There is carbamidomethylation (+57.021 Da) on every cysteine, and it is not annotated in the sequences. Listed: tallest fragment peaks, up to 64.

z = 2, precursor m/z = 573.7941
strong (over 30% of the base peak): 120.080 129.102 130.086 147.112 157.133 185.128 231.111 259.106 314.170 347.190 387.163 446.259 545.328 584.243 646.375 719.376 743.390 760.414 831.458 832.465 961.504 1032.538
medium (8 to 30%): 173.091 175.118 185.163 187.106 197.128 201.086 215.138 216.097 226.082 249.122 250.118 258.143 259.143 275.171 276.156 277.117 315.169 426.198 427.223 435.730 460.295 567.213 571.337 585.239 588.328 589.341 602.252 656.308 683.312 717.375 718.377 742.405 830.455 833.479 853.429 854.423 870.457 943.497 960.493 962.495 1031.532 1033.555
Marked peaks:
147.112: y1 +K
276.156: y2 +E
347.190: y3 +A
446.259: y4 +V
545.328: y5 +V
646.375: y6 +T
760.414: y7 +N
259.106: b2 +[Gln->pyro-Glu]-QF
387.163: b3 +Q
602.252: b5 +NT
129.102: y1-H2O
130.086: y1-NH3
258.143: y2-H2O
742.405: y7-H2O
743.390: y7-NH3
870.457: y8-H2O
435.730: y8-H2O++
584.243: b5-H2O
683.312: b6-H2O
231.111: a2
173.091: AE-CO internal
201.086: AE internal
216.097: NT internal
120.080: imm. F
Hits:
1) [Gln->pyro-Glu]-QFQNTVVAEK (0.99)
Molecular formula: C51H79N13O17
Monoisotopic mass: 1145.5717 Da
Mass error: +1.7 ppm
Matched intensity: 53%
Bonds covered: 8 of 9
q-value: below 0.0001
Protein: Activator of Hsp90 ATPase AHSA1-like N-terminal domain-containing protein (ahsa-1, Q93168)
Protein's organism: Caenorhabditis elegans
Residues whose order the peaks leave open: Q1-F2

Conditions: Source organism: Caenorhabditis elegans. The protease here was trypsin. Instrument: Orbitrap Exploris 480, HCD.